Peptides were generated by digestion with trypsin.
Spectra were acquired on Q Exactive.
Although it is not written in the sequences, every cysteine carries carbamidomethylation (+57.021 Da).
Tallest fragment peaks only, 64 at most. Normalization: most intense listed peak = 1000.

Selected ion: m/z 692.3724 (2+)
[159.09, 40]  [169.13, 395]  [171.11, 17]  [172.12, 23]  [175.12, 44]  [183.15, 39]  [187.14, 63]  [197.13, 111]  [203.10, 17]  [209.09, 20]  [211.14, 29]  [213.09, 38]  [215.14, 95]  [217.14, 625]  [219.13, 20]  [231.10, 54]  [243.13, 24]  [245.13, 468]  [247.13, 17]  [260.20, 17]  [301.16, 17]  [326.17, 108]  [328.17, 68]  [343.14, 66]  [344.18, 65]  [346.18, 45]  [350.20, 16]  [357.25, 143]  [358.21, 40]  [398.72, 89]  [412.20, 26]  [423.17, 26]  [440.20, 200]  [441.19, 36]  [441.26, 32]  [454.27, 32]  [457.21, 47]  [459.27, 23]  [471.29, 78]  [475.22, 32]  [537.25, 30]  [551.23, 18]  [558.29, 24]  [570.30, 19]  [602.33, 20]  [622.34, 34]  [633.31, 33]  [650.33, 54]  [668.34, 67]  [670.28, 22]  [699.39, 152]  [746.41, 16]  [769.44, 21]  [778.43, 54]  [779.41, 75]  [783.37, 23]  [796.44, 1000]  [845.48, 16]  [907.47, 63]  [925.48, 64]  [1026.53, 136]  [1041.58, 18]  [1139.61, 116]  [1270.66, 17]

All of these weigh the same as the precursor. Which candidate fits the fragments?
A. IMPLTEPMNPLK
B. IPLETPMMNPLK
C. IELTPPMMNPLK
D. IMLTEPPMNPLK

Answer D: IMLTEPPMNPLK. Matched b and y fragment ions: 10 for A, 6 for B, 6 for C and 15 for D.

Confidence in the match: 0.99
Annotation:
- 183.15: internal PL-CO
- 187.14: internal LT-CO
- 197.13: internal LT-H2O
- 203.10: internal TE-CO
- 211.14: internal PL
- 213.09: internal TE-H2O
- 215.14: internal LT
- 217.14: a2
- 231.10: internal TE
- 245.13: b2
- 260.20: y2
- 326.17: internal LTE-H2O
- 328.17: internal MLT-H2O
- 343.14: internal PMN
- 344.18: internal LTE
- 346.18: internal MLT
- 350.20: y6 2+
- 357.25: y3
- 398.72: y7 2+
- 440.20: internal PPMN
- 454.27: y4-NH3
- 459.27: b4
- 471.29: y4
- 475.22: internal MLTE
- 570.30: y10 2+
- 602.33: y5
- 650.33: internal PPMNPL
- 699.39: y6
- 779.41: y7-NH3
- 796.44: y7
- 907.47: y8-H2O
- 925.48: y8
- 1026.53: y9
- 1139.61: y10
- 1270.66: y11